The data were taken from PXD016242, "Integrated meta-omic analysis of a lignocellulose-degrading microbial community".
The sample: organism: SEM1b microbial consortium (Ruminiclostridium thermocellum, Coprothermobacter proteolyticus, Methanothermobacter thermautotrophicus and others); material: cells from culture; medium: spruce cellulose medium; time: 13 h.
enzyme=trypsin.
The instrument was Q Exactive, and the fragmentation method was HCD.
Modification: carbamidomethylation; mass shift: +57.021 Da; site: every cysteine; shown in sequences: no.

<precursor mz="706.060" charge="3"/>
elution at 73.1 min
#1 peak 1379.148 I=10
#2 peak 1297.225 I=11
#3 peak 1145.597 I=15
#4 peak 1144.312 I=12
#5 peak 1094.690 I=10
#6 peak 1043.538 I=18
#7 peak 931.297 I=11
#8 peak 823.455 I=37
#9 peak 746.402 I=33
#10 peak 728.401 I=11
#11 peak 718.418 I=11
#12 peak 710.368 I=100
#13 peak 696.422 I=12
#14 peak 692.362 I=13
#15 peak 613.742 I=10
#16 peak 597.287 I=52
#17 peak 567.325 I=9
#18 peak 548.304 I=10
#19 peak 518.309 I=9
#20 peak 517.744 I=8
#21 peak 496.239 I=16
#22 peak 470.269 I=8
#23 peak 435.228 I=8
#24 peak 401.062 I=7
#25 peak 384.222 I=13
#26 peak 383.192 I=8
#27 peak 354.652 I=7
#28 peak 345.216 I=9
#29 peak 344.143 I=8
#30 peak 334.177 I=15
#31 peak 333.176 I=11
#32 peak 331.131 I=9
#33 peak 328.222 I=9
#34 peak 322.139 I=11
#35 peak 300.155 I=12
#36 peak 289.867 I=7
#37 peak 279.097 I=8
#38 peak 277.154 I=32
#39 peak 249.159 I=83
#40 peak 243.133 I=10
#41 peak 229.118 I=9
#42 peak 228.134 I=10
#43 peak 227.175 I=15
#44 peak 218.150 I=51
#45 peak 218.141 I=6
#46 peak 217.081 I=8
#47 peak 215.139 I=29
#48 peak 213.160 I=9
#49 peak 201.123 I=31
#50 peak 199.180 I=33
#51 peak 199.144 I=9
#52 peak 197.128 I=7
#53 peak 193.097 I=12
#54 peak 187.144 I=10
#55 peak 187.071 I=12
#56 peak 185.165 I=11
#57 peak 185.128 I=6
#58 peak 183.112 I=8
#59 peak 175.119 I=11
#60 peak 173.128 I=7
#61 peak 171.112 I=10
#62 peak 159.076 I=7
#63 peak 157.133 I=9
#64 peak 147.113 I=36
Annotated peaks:
147.113 y1 +K
218.150 y2 +A
333.176 y3 +D
496.239 y4 +Y
597.287 y5 +T
710.368 y6 +L
823.455 y7 +I
1043.538 y9 +GY
277.154 b2 +YL
746.402 b7
201.123 y2-NH3
692.362 y6-H2O
728.401 b7-H2O
249.159 a2
159.076 int. TG
171.112 int. LG
187.071 int. GE
187.144 int. LT-CO
197.128 int. LT-H2O
199.180 int. LL-CO
215.139 int. LT
227.175 int. LL
228.134 int. GIG
243.133 int. EL
279.097 int. YD
300.155 int. IGE
322.139 int. TGY
328.222 int. LLT
334.177 int. GYI
Peptide matches:
1. YLLGIGELLTGYILTYDAK (near certain, 99%)
Formula: C101H158N20O29
Calculated monoisotopic mass: 2115.1504 Da
Bond coverage: 10 of 18
From protein: UBA/THIF-type NAD/FAD binding protein (Cthe_2539, A3DIG2)
Species: Acetivibrio thermocellus
Neutral mass: 2115.158 Da